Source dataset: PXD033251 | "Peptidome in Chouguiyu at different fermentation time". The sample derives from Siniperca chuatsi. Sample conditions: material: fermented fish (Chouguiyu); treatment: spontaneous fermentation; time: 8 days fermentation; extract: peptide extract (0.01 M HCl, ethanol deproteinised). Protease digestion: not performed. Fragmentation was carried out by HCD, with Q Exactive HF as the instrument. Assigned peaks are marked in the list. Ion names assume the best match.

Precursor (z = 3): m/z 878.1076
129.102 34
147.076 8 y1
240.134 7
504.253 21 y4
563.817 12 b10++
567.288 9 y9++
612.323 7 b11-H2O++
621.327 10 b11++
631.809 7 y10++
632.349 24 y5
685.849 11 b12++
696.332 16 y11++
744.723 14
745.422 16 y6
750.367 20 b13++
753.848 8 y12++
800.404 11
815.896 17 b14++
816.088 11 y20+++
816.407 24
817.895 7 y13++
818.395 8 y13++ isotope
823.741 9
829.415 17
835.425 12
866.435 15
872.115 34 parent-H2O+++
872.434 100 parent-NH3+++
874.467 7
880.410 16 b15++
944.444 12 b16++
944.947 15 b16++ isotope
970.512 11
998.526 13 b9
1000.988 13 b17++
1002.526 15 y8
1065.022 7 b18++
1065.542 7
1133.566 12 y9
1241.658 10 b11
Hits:
1) GEVDRKLAEKDEEMEQIKRNSQ (confidence 0.99)
Modified residues: none
Monoisotopic mass: 2631.2922 Da
Error: +3.3 ppm
Intensity explained: 73%
Backbone bonds with an ion: 12 of 21
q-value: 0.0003
Neutral mass: 2631.301 Da
Order not fixed by the main ion series: G1-E2, V3-E9, R19-S21